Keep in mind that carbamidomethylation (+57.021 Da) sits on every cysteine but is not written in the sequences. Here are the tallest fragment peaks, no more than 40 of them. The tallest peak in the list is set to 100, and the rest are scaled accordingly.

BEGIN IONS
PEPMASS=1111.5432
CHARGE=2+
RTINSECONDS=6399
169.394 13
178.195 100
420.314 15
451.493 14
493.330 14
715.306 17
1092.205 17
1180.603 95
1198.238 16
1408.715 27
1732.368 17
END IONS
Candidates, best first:
  VDGAEWGVDLPSVEAQLGSHR	60%
  something else	40%
Neutral mass: 2221.072 Da
Fragment annotation:
m/z 715.306: b7
m/z 1180.603: y11
m/z 1408.715: y13

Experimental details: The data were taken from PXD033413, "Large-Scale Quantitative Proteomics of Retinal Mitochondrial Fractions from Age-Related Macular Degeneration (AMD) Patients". Organism of origin: Homo sapiens. The sample: material: retinal pigment epithelium, organelle-enriched fraction; clinical group: early AMD (Minnesota Grading System stage 2). Enzyme: trypsin. The spectra were recorded on Orbitrap Fusion Lumos.